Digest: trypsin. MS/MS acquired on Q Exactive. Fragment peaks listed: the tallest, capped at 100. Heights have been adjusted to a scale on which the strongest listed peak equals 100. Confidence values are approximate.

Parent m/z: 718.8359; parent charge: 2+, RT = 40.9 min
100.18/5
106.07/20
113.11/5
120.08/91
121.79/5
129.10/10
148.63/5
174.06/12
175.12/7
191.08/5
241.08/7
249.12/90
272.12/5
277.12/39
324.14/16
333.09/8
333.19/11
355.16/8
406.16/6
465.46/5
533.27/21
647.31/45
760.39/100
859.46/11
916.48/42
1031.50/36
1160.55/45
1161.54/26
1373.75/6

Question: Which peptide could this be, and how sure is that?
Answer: FEEDGVLNAETGR, probability 99%

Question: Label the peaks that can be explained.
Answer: 120.08 = immonium F | 175.12 = y1 | 249.12 = a2 | 272.12 = int. DGV | 277.12 = b2 | 333.19 = y3 | 406.16 = b3 | 533.27 = y5 | 647.31 = y6 | 760.39 = y7 | 859.46 = y8 | 916.48 = y9 | 1031.50 = y10 | 1160.55 = y11